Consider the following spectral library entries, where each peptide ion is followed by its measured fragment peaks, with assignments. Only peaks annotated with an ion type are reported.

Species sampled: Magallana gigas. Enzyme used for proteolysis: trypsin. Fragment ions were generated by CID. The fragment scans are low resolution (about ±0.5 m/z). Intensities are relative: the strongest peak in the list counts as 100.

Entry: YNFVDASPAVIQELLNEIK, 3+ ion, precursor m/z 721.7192
425.2 19 b3
503.2 62 y4
504.3 18 y4 iso1
532.7 21 b10^2+
589.3 15 b11^2+
616.3 25 y5
644.5 48 b12-H2O^2+
710.2 100 b6
711.4 30 b6 iso1
729.4 16 y6
774.3 19 b14^2+
780.3 19 b7-NH3
797.2 25 b7
820.6 34 y15^2+
831.0 72 b15^2+
858.4 41 y7
859.5 18 y7 iso1
943.6 75 y17^2+
952.6 60 b17^2+
986.4 34 y8
987.5 21 y8 iso1
1009.1 86 b18^2+
1064.4 48 b10
1065.3 25 b10 iso1
Chance of being right: 99%

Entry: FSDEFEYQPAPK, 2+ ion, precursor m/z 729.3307
244.2 18 y2
412.4 67 y4
479.2 20 b4
523.3 16 y5-NH3
540.4 29 y5
608.3 15 b5-H2O
626.3 20 b5
703.3 89 y6
704.4 26 y6 iso1
755.4 27 b6
832.5 68 y7
833.5 29 y7 iso1
918.4 26 b7
979.4 100 y8
980.5 20 y8 iso1
1046.4 60 b8
1047.4 16 b8 iso1
1214.5 32 b10
1223.6 18 y10
Chance of being right: 99%

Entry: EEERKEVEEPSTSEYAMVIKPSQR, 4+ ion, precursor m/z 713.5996
487.3 26 y4
488.3 10 y4 iso1
565.5 39 y15^3+
596.9 8 y10^2+
615.3 12 y5
705.1 84 y12^2+
728.5 13 y6
755.6 13 y13^2+
799.1 10 y14^2+
830.6 9 b14^2+
847.6 100 y15^2+
947.6 9 b16^2+
976.5 5 y17^2+
1004.1 11 b17-H2O^2+
1012.6 8 y9-NH3 or b8-NH3
1062.6 11 b18^2+
1119.1 12 b19^2+
1140.5 6 b9-H2O
1158.5 10 b9
Chance of being right: 99%